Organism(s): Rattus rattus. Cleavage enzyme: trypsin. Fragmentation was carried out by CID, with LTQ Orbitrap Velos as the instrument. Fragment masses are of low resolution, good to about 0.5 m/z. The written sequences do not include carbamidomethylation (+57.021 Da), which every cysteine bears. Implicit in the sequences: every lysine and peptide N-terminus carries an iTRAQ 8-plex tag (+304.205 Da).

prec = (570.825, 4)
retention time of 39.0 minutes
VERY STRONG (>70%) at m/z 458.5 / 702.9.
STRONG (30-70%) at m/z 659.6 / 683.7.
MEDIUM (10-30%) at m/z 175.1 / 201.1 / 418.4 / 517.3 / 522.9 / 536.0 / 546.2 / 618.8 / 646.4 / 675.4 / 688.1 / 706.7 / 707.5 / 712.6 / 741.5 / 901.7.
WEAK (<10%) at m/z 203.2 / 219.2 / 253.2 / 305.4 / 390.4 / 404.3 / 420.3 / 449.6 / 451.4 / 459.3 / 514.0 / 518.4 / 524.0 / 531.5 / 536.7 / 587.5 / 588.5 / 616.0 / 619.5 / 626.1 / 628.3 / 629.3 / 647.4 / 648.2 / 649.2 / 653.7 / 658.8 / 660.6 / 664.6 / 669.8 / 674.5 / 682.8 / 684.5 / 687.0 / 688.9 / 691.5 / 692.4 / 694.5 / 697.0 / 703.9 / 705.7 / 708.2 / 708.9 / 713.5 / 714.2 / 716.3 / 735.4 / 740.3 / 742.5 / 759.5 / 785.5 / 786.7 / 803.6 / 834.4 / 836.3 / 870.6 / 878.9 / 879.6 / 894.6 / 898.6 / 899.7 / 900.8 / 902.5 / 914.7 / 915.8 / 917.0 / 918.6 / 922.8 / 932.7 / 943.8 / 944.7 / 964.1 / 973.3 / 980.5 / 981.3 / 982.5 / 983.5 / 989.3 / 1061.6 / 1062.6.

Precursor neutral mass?
Using (m/z − 1.00728) × 4, the mass is 2279.271 Da.

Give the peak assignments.
ion	m/z
y1+	175.1
y3+	404.3
y4+	517.3
y5+	646.4
y7++	458.5
y8++	522.9
y10+++	536.0
b1+	418.4
b3+	675.4
b5++	618.8
b6++	683.7
b12+++	702.9
y5-H2O+	628.3
a1+	390.4

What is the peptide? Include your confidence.
LQEKEELRELNDR, 0.99

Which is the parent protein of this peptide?
Lamin-B1 (Lmnb1, P70615, Rattus norvegicus), residues 30 to 42 (other genes whose proteins hold it: 2).

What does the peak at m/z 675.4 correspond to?
m/z 675.4, ion b3+, the first 3 residues (LQE), charge 1+.